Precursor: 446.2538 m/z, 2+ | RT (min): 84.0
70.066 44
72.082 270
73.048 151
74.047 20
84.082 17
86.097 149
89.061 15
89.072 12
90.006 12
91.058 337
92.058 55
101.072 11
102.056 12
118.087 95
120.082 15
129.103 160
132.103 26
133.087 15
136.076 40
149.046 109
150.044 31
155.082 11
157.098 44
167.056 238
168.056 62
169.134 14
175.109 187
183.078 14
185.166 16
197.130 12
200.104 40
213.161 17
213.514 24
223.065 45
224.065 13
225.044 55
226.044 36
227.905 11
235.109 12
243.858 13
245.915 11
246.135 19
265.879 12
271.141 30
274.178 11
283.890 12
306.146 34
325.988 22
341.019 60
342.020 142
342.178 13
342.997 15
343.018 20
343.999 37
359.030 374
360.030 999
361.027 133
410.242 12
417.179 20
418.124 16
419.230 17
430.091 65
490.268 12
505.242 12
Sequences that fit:
- AQAAYLVGV (confident)
Chemical formula: C41H66N10O12
Theoretical neutral mass: 890.4862 Da
Matched intensity: 20%
Protein match: Talin-1 (TLN1, Q9Y490)
Residues: 1441-1449
Measured neutral mass: 890.493 Da
Residues whose order the peaks leave open: A1-Q2
Peak annotations:
- imm. V, 72.082
- y(2), 175.109
- imm. L/I, 86.097
- y(1), 118.087
- y(2)-H2O, 157.098
- b(2), 200.104
- imm. Y, 136.076
- b(3), 271.141
- b(2)-NH3, 183.078
- b(4), 342.178
- b(5), 505.242
- y(3), 274.178
- imm. Q, 101.072

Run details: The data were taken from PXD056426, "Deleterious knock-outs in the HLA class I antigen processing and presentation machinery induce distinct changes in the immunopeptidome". The sample comes from Homo sapiens. Recorded for this sample: strain: HAP1; material: cultured cells; extract: HLA class I immunopeptides (W6/32 immunoprecipitation). The peptides under study were measured in the absence of a protease digestion step. MS/MS on Q Exactive HF, fragmentation by HCD.